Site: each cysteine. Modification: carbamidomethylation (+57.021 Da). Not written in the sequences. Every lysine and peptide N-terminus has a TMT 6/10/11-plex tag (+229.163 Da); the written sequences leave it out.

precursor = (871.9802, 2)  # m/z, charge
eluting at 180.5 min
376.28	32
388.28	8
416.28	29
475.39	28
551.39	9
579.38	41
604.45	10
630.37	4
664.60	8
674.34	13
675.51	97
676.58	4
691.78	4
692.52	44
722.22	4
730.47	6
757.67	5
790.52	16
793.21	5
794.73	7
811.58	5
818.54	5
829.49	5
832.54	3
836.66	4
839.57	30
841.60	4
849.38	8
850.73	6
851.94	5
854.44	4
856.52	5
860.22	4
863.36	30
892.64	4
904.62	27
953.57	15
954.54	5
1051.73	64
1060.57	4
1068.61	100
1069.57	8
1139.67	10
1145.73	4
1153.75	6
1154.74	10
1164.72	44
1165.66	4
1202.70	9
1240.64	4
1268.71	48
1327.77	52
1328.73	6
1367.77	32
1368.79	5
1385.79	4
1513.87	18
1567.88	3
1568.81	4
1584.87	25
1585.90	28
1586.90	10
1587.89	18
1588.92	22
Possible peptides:
  WYLFNDAEVK (confident, 99%)
Mass error: +0.8 ppm
Bonds covered: 9 of 9
Measured neutral mass: 1741.946 Da
Stretches of unproven order: none
Explained peaks: y(1) = 376.28, a(1) = 388.28, b(1) = 416.28, y(2) = 475.39, a(2) = 551.39, b(2) = 579.38, y(3) = 604.45, y(9)++ or a(3) = 664.60, b(3)-H2O = 674.34, y(4) = 675.51, y(4) isotope = 676.58, b(3) = 692.52, y(5) = 790.52, a(4) = 811.58, b(4) = 839.57, p-H2O++ = 863.36, y(6) = 904.62, b(5) = 953.57, b(5) isotope = 954.54, y(7) = 1051.73, b(6) = 1068.61, b(6) isotope = 1069.57, b(7) = 1139.67, y(8) = 1164.72, y(8) isotope = 1165.66, a(8) = 1240.64, b(8) = 1268.71, y(9) = 1327.77, y(9) isotope = 1328.73, b(9) = 1367.77, b(9) isotope = 1368.79

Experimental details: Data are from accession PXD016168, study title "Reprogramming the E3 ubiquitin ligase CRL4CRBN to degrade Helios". Organism: Homo sapiens. The study develops small-molecule molecular glues that reprogram the CRL4-CRBN E3 ligase to degrade the Treg transcription factor Helios. Global proteomics in Jurkat cells treated with DMSO (triplicate) or 1 µM of compound ALV1 or ALV2 for 4 hours assesses degradation selectivity, with all conditions multiplexed in one TMT 11-plex pool analysed as 24 fractions. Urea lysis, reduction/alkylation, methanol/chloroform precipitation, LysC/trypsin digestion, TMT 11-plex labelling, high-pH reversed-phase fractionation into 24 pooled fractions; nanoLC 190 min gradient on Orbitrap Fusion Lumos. Sample conditions: run type: fraction series; strain: Jurkat; material: cells; health: T-cell acute lymphoblastic leukemia cell line; time: 4 hours; tmt channels: vehicle (DMSO) x3, ALV1 1 µM, ALV2 1 µM; fraction: 16. Digestion protease: trypsin. Spectra from Orbitrap Fusion Lumos, fragmentation method CID. Fragment tolerance: 0.5 m/z.